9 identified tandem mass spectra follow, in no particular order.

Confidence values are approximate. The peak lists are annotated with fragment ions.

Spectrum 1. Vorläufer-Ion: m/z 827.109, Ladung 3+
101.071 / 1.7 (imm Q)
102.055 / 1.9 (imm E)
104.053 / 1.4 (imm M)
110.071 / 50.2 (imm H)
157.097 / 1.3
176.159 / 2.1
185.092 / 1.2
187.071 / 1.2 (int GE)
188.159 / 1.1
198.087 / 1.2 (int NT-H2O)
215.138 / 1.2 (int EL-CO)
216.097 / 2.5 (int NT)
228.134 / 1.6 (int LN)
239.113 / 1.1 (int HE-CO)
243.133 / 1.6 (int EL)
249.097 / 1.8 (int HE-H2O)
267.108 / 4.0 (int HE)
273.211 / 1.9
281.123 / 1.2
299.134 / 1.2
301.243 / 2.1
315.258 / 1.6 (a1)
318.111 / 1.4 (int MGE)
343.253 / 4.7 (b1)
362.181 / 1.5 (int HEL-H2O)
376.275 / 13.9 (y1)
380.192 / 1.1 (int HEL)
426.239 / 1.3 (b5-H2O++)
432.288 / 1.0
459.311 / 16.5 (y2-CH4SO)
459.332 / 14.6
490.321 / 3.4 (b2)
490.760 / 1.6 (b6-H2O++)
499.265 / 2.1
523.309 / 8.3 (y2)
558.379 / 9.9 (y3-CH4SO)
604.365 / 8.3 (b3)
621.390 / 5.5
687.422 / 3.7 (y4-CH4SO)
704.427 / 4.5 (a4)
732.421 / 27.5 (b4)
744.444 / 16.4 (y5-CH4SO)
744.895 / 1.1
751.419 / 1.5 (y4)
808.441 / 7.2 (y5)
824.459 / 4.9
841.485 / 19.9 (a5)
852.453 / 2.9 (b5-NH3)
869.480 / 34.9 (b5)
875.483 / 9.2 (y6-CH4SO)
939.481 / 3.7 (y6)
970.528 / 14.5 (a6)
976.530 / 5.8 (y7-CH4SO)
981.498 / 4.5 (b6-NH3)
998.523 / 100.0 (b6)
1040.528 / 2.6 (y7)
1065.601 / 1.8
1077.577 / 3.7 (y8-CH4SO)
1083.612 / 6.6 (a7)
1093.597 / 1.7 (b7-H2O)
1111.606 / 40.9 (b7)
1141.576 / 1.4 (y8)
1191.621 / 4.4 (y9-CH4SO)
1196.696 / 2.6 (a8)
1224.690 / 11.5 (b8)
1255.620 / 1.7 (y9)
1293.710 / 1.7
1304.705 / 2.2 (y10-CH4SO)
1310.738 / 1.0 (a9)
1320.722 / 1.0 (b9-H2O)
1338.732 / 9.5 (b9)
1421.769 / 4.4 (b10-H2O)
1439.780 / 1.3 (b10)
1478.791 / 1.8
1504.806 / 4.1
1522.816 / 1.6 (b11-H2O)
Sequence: (+229.16)-LFNQHELLNTTMGEVM(+15.99)K(+229.16)
Estimated confidence: confident, 99%
Close rivals: none in contention
Modifications: a TMT 6/10/11-plex tag on the N-terminus, oxidation on M16 and a TMT 6/10/11-plex tag on K17
Residues whose order the peaks leave open: E14-V15

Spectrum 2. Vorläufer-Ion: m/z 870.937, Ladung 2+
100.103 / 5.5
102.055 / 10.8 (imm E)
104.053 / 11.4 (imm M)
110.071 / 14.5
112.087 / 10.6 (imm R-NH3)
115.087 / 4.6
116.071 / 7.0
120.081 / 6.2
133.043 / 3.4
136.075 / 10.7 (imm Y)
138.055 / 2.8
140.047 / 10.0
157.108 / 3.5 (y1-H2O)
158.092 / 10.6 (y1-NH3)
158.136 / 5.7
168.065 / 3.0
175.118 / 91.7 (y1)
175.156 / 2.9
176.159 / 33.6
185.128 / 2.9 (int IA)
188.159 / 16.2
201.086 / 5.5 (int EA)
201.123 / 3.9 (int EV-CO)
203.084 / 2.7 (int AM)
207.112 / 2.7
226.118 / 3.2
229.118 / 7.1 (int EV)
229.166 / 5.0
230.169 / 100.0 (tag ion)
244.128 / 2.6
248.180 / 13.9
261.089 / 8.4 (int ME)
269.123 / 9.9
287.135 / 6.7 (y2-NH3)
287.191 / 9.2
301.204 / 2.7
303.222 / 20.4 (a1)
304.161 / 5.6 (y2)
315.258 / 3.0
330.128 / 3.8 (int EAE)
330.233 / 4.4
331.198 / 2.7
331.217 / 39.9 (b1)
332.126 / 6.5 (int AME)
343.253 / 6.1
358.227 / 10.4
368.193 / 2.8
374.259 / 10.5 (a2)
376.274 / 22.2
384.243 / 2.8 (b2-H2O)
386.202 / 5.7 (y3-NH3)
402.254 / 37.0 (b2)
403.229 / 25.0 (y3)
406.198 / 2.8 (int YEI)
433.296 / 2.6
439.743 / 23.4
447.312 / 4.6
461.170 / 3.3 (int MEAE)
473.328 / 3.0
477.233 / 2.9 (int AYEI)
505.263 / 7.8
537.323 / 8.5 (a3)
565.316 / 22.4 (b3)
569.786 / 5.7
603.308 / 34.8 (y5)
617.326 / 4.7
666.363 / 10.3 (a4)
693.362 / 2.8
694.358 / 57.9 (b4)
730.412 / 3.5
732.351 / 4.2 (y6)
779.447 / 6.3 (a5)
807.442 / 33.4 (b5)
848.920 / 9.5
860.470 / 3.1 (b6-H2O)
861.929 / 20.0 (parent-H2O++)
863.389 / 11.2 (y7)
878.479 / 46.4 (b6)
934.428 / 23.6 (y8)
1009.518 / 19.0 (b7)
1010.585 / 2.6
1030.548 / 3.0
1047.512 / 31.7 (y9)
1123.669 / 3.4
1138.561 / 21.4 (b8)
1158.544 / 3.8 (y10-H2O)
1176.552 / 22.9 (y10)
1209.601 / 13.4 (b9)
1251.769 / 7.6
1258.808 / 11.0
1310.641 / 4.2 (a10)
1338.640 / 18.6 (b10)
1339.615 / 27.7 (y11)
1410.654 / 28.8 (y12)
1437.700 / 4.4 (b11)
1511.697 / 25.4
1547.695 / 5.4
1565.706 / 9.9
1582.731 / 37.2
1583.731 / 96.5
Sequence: (+229.16)-TAYEIAMEAEVER
Estimated confidence: confident, 99%
Close rivals: none in contention
Modifications: a TMT 6/10/11-plex tag on the N-terminus
Residues whose order the peaks leave open: none

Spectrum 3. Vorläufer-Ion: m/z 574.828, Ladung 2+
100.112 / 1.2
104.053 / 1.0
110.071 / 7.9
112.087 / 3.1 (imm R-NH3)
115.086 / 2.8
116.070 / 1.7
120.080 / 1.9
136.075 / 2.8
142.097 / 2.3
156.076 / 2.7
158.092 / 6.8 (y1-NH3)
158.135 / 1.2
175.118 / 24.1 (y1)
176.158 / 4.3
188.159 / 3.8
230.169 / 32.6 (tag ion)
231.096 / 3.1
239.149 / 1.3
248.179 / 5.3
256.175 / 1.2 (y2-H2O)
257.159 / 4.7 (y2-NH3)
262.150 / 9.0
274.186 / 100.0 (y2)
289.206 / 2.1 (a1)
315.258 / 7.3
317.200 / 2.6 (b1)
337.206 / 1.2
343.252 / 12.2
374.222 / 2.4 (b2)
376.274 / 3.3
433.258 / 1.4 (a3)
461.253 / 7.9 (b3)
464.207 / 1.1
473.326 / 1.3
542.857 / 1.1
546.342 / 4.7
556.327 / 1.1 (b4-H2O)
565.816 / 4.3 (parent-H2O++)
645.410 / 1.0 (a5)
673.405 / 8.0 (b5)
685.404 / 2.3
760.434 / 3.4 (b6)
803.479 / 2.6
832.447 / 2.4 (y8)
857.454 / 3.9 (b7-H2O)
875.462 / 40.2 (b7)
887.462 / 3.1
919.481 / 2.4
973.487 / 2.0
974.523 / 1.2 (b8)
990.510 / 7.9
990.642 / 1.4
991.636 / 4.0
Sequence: (+229.16)-SGSIVSDVR
Estimated confidence: confident, 99%
Close rivals: none in contention
Modifications: a TMT 6/10/11-plex tag on the N-terminus
Residues whose order the peaks leave open: I4-V5

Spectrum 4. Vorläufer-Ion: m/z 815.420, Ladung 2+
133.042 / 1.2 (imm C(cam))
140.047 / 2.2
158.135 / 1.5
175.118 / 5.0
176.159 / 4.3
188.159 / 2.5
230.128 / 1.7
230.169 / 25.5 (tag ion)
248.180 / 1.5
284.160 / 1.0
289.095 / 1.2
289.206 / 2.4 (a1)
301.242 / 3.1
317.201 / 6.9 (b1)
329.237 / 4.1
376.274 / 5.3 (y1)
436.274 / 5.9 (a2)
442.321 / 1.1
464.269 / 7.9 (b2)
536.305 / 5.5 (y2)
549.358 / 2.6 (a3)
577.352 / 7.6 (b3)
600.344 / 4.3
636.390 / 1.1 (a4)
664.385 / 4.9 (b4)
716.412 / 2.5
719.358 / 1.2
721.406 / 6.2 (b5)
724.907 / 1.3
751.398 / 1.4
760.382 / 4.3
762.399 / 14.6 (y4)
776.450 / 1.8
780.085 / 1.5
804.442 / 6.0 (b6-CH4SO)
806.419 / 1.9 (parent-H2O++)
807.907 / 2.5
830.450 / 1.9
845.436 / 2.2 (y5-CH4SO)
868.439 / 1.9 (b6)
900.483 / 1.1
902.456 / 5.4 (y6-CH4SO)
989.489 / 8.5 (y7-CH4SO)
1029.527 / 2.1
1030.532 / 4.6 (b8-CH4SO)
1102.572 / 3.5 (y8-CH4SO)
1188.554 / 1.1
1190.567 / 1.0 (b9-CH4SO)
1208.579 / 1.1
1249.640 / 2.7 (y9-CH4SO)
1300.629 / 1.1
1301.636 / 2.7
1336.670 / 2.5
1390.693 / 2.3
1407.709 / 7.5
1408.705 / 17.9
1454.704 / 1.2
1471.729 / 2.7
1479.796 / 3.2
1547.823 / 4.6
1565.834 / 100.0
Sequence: (+229.16)-SFLSGM(+15.99)PEC(+57.02)K(+229.16)
Estimated confidence: confident, 99%
Close rivals: none in contention
Modifications: a TMT 6/10/11-plex tag on the N-terminus, oxidation on M6, carbamidomethylation on C9 and a TMT 6/10/11-plex tag on K10
Residues whose order the peaks leave open: P7-E8

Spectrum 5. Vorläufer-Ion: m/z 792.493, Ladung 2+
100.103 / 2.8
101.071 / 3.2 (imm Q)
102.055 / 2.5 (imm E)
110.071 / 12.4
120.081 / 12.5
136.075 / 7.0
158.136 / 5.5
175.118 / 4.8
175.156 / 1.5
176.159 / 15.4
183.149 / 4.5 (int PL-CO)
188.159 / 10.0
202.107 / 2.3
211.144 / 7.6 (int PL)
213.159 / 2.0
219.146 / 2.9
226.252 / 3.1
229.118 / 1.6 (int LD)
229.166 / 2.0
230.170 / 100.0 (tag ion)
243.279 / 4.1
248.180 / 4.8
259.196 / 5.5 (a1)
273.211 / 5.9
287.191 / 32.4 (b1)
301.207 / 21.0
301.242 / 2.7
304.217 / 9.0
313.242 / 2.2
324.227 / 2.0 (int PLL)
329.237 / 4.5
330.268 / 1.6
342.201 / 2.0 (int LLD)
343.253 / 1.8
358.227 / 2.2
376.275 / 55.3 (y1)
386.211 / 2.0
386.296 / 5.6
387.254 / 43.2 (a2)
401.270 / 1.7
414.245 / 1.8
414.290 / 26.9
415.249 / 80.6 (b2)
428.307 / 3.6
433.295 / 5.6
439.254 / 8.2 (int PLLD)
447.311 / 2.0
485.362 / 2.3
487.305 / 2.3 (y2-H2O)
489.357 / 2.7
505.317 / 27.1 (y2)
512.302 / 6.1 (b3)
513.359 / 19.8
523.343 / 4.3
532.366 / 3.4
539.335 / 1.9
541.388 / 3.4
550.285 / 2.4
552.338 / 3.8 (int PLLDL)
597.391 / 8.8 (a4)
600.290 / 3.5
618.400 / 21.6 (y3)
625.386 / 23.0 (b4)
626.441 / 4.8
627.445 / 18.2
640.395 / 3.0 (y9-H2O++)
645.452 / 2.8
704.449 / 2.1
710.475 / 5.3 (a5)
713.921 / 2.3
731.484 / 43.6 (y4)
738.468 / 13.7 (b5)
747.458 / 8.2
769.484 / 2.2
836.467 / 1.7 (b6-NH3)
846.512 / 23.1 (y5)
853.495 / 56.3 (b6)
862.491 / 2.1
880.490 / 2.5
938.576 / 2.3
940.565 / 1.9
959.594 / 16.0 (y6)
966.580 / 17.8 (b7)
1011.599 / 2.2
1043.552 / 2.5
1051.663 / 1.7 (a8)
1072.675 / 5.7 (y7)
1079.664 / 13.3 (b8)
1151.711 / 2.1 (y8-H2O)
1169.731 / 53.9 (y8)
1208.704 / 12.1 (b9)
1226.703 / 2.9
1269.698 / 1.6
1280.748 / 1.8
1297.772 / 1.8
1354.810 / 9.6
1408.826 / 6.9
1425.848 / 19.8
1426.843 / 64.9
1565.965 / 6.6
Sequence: (+229.16)-GQPLLDLLEK(+229.16)
Estimated confidence: confident, 99%
Close rivals: none in contention
Modifications: a TMT 6/10/11-plex tag on the N-terminus and a TMT 6/10/11-plex tag on K10
Residues whose order the peaks leave open: none

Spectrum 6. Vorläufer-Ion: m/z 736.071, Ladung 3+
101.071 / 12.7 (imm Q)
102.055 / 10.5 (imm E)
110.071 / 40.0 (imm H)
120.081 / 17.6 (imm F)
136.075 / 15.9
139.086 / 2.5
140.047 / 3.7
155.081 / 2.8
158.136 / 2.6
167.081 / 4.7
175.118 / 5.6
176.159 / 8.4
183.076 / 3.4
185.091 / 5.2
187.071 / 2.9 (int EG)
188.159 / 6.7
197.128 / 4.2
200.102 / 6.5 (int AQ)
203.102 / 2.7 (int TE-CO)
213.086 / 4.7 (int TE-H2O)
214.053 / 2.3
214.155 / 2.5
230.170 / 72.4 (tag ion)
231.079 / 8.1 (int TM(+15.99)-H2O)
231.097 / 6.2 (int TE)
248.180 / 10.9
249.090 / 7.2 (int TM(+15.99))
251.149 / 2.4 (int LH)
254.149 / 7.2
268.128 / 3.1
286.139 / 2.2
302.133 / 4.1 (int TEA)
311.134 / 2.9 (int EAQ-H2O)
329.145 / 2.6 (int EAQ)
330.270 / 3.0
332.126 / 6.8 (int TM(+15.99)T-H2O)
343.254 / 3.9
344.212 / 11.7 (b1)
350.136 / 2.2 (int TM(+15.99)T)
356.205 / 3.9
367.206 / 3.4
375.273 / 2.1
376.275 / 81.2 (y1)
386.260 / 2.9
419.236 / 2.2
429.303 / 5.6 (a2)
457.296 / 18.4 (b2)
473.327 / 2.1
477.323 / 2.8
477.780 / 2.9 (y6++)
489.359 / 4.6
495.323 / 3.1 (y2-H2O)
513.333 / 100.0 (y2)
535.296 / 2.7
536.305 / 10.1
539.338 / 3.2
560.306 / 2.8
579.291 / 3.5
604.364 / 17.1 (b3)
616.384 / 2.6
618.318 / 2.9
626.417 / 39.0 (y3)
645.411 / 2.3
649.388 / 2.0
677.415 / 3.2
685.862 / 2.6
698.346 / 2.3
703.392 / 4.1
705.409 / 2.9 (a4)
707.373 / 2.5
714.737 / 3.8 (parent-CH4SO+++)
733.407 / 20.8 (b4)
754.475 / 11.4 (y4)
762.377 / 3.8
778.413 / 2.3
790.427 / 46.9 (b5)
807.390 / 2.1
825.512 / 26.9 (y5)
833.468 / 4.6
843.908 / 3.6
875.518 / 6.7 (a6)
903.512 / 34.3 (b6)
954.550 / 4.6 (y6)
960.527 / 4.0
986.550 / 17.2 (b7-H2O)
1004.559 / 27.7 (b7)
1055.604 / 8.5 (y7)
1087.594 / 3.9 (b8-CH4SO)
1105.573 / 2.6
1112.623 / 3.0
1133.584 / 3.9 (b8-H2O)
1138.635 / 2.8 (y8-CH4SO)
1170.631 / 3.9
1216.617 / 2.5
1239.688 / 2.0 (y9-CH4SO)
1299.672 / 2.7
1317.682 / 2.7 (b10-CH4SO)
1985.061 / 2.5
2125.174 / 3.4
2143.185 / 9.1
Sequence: (+229.16)-NLFEGLTM(+15.99)TEAQLHK(+229.16)
Estimated confidence: confident, 99%
Close rivals: none in contention
Modifications: a TMT 6/10/11-plex tag on the N-terminus, oxidation on M8 and a TMT 6/10/11-plex tag on K15
Residues whose order the peaks leave open: none

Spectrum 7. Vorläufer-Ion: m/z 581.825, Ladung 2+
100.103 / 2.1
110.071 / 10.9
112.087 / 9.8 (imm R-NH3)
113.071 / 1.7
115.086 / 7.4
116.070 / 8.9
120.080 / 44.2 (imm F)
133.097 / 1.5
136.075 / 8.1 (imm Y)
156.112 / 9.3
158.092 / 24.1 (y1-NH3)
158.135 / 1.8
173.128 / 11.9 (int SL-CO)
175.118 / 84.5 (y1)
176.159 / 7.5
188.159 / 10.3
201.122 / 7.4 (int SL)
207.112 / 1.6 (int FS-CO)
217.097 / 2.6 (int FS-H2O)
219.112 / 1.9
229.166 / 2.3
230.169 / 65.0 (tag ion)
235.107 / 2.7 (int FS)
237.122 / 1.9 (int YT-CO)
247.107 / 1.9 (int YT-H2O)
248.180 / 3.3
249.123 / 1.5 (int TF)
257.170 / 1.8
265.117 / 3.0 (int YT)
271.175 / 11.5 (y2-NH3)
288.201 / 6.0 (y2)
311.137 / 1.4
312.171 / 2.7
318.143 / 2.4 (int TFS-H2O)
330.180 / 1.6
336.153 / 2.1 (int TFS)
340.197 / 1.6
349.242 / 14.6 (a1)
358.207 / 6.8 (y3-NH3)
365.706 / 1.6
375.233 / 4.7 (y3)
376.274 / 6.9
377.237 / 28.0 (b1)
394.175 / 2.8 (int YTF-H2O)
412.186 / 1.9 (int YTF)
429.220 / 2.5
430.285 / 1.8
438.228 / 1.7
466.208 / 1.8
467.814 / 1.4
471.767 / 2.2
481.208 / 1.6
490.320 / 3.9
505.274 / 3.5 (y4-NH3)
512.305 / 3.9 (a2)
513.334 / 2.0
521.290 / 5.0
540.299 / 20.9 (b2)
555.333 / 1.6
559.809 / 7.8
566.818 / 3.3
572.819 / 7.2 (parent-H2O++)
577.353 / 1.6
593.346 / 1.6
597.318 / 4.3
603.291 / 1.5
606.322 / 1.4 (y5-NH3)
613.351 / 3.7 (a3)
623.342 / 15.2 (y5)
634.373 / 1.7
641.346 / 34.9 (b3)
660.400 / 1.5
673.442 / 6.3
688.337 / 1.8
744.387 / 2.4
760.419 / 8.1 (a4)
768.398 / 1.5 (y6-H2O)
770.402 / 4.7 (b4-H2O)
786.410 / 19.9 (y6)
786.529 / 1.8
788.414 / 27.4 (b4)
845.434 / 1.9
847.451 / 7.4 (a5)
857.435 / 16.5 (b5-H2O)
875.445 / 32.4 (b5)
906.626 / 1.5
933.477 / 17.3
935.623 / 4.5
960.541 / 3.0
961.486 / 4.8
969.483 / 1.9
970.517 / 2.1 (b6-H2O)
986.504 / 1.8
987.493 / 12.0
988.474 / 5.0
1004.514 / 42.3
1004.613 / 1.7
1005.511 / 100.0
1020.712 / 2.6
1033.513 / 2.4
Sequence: (+229.16)-FYTFSLR
Estimated confidence: confident, 99%
Close rivals: none in contention
Modifications: a TMT 6/10/11-plex tag on the N-terminus
Residues whose order the peaks leave open: none

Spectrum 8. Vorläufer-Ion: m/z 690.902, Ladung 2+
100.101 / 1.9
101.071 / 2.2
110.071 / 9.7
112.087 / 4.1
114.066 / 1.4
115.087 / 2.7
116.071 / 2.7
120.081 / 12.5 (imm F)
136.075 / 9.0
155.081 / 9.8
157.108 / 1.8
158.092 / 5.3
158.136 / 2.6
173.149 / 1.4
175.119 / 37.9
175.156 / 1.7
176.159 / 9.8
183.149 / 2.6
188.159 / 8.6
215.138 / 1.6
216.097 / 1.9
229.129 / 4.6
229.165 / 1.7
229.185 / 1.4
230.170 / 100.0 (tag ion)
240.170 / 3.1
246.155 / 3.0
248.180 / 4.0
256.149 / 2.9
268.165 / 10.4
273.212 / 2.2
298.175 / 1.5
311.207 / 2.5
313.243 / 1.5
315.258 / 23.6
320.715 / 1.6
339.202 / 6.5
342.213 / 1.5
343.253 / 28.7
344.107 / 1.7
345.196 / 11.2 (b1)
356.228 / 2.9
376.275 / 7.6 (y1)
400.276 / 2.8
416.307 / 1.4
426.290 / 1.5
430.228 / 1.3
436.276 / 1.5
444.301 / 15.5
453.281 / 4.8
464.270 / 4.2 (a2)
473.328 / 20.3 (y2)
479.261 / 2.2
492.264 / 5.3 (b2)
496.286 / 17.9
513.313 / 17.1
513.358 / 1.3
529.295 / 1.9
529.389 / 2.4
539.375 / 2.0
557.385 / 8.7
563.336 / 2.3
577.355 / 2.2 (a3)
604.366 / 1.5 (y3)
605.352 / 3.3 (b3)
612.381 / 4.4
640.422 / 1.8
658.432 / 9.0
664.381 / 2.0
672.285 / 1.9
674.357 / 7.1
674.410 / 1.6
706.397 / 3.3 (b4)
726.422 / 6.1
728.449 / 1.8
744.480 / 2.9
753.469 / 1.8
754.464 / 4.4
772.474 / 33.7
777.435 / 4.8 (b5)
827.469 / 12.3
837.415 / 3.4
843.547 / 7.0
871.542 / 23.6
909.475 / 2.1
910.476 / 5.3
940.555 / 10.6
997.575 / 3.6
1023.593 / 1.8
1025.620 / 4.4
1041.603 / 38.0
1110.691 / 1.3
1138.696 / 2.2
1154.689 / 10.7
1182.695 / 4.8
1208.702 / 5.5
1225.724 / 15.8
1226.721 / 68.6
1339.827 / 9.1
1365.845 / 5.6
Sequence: (+229.16)-DFLTAMPK(+229.16)
Estimated confidence: probable, 90%
Close rivals: none in contention
Modifications: a TMT 6/10/11-plex tag on the N-terminus and a TMT 6/10/11-plex tag on K8
Residues whose order the peaks leave open: none

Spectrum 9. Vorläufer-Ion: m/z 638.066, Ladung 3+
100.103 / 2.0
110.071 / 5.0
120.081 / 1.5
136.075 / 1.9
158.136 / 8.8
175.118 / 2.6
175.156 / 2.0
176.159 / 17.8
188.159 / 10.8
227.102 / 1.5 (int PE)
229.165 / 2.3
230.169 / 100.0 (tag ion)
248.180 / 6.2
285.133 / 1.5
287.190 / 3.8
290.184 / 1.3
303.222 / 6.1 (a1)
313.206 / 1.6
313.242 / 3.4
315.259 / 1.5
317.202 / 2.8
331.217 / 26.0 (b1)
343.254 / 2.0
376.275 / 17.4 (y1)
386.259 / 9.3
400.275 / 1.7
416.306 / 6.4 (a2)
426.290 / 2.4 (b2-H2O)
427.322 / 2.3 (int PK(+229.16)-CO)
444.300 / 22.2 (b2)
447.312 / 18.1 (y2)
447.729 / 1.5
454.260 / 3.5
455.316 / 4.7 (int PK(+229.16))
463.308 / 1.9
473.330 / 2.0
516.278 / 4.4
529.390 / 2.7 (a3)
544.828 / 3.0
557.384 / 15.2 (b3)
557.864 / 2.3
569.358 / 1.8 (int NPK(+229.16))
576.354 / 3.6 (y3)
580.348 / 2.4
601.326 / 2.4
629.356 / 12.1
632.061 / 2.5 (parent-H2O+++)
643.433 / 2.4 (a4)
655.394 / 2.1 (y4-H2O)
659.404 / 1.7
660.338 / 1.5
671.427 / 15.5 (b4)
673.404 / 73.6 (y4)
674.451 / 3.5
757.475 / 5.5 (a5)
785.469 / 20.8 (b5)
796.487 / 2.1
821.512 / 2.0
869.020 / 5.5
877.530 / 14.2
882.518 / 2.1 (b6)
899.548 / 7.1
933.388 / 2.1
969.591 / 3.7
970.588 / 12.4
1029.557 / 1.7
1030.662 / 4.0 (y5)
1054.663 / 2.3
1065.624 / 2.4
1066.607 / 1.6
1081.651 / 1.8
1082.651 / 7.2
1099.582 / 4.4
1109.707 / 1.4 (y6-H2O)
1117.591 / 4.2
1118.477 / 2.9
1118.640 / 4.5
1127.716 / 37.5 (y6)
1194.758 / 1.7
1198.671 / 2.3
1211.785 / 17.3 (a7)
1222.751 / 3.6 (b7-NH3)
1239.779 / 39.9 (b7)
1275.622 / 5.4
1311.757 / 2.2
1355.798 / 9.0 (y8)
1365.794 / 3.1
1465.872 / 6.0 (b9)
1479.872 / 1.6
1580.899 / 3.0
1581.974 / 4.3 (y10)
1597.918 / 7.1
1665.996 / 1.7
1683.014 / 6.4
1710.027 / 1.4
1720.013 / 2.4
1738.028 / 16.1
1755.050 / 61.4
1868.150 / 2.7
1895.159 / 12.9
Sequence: (+229.16)-TIINNPK(+229.16)PEAK(+229.16)
Estimated confidence: confident, 99%
Close rivals: none in contention
Modifications: a TMT 6/10/11-plex tag on the N-terminus, a TMT 6/10/11-plex tag on K7 and a TMT 6/10/11-plex tag on K11
Residues whose order the peaks leave open: none

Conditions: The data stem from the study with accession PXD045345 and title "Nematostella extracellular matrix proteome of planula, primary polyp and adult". The sample was taken from Nematostella vectensis. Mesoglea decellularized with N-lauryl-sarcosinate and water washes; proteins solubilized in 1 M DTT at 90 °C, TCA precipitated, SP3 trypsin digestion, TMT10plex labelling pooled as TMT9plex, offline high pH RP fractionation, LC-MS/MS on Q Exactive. The sample was digested using trypsin. MS used: Q Exactive.